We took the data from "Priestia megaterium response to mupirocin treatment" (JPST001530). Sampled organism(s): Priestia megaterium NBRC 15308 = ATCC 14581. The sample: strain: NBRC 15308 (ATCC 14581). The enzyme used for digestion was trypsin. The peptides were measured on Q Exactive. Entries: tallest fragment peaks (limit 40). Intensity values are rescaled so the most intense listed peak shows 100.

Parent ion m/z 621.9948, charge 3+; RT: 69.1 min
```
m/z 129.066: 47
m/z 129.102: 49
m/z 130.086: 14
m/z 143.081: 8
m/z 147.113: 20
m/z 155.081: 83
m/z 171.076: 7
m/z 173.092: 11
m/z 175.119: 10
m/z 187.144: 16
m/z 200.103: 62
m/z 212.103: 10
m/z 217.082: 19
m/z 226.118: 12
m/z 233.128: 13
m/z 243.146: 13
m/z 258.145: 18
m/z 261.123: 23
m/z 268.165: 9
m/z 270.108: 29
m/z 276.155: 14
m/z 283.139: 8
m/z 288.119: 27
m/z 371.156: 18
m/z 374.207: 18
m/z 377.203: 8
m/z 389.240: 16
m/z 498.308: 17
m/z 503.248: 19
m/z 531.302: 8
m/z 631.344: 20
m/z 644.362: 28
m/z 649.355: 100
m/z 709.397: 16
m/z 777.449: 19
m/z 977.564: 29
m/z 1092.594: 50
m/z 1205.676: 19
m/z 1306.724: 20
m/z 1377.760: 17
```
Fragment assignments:
147.11,y1
276.16,y2
389.24,y3
649.36,y5
777.45,y6
977.56,y8
1092.59,y9
1205.68,y10
1306.72,y11
1377.76,y12
129.07,b2
200.10,b3
129.10,y1-H2O
130.09,y1-NH3
258.15,y2-H2O
631.34,y5-H2O
143.08,int. AA
155.08,int. AT-H2O
173.09,int. AT
217.08,int. TD
233.13,int. PY-CO
261.12,int. PY
270.11,int. ATD-H2O
288.12,int. ATD
374.21,int. PYL
503.25,int. PYLE
Interpretation: AGAATDATIDSLKPYLEK, probability 0.99
PTMs: none; Chemical formula: C82H134N20O29; Precursor mass error: +0.0 ppm; Explained intensity: 81%; Protein match: 6-phosphogluconate dehydrogenase, decarboxylating (gnd, A0A0B6AER6); Location: 77-94; Measured neutral mass: 1862.963 Da; Stretches of unproven order: A1-G2, A4-D6, S11-L12, P14-Y15